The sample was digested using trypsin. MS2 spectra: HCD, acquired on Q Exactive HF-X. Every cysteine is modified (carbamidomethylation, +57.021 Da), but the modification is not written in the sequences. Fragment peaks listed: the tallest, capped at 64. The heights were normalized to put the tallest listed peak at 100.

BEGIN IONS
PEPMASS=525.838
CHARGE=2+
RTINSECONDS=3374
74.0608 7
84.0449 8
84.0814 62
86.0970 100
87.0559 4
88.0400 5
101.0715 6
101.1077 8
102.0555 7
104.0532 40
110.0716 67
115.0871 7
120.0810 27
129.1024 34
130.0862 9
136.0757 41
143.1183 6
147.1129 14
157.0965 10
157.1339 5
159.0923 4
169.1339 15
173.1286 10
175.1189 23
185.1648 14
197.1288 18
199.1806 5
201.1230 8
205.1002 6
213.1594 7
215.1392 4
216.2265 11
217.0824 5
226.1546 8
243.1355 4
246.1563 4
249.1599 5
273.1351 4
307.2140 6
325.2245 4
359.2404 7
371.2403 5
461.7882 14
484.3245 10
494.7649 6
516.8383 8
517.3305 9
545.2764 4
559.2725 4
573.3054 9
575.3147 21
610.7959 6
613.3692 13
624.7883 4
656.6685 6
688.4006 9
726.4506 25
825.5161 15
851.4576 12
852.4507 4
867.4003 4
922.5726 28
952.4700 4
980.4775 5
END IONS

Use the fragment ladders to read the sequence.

Precursor neutral mass is 1049.661 Da (m/z 525.838, charge state 2+).

y ladder, read from the C-terminal end, beginning with water plus a proton (19.018):
y1 175.1189: +156.1011 = R
y3 371.2403: +196.1214 = a gap (could be P + V, in either order)
y4 484.3245: +113.0842 = L/I
y5 613.3692: +129.0447 = E
y6 726.4506: +113.0814 = L/I
y7 825.5161: +99.0655 = V
y8 922.5726: +97.0565 = P
Delta (MH+ - last y): 128.10 = K

b ladder (N-terminus first), start = proton (1.007):
b2 226.1546: +225.1473 = a gap (could be K + P, in either order)
b3 325.2245: +99.0699 = V

These singly charged ions give only part of the sequence: KPVLEL[gap 196.1214]R. L = Leu or Ile.

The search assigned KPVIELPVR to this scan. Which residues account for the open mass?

PV accounts for the 196.1214 gap (calc. 196.121).
Its calculated mass is 1049.660 Da, and the precursor gives 1049.661.

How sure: confident, 99%
Fragment assignments: 84.0449 imm(E-H2O) | 84.0814 imm(K-NH3) | 86.0970 imm(L/I) | 101.1077 a1 | 102.0555 imm(E) | 175.1189 y1 | 226.1546 b2 | 307.2140 b3-H2O | 325.2245 b3 | 371.2403 y3 | 461.7882 y8++ | 484.3245 y4 | 613.3692 y5 | 726.4506 y6 | 825.5161 y7 | 922.5726 y8
Apparently also in the isolation window: MDTIRDEHLHYISELAR [z=4] - 246.1563 y2 | 359.2404 y3 | 575.3147 y5 | 688.4006 y6 | 851.4576 y7